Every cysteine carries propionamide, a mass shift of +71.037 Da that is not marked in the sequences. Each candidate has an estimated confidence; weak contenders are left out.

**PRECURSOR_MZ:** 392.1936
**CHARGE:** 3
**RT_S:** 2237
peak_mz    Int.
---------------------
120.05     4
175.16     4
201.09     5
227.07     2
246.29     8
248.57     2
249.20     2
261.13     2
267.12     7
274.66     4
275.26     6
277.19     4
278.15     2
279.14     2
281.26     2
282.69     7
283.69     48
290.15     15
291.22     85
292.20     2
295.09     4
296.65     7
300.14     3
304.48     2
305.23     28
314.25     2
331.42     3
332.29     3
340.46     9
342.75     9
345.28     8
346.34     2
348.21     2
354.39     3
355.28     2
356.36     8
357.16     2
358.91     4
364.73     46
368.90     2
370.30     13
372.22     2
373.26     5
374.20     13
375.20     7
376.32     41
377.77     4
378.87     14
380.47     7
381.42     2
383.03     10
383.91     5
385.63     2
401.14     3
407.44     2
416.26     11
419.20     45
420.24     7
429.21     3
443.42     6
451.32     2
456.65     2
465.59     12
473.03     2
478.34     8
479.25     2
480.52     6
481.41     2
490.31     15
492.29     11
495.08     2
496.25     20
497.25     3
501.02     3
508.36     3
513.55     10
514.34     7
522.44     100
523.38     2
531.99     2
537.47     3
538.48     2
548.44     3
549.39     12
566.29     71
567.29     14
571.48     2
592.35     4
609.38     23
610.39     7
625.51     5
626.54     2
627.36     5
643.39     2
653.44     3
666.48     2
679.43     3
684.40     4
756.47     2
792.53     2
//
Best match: MNHLLFEDR
Reliability: 99%
Modified residues: none
Chemical formula: C51H79N15O15S
Error: -0.9 ppm
Matched intensity: 47%
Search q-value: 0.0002
Ion assignments:
- F immonium, 120.05
- y1, 175.16
- y4^2, 283.69
- y2, 290.15
- b5^2, 305.23
- y5^2, 340.46
- b6^2, 378.87
- b3, 383.03
- y3-H2O, 401.14
- y3, 419.20
- y3+i, 420.24
- y7^2, 465.59
- b4, 496.25
- b4+i, 497.25
- y8^2, 522.44
- y4, 566.29
- y4+i, 567.29
- b5, 609.38
- b5+i, 610.39
- y5, 679.43
- b6, 756.47

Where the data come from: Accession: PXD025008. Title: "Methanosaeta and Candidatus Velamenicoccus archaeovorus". Metaproteomics of a methanogenic limonene-degrading enrichment culture containing Methanosaeta and the Omnitrophica (OP3) epibiont Candidatus Velamenicoccus archaeovorus, to study its predatory metabolism. Two replicate cultures were split by differential centrifugation into three cell fractions (10kS cells, 100S aggregates, 100S cells), each separated by SDS-PAGE into 10 gel slices. Experimental condition: run type: fraction series; organism: Methanosaeta and Candidatus Velamenicoccus archaeovorus (enrichment culture); material: cells; medium: methanogenic medium with limonene as carbon source; extract: 10 000 S pellet (10kS cells); fraction: gel slice 04. Digestion enzyme: trypsin. These are CID spectra acquired on LTQ Orbitrap Velos. Expect fragment mass errors of up to 0.5 m/z.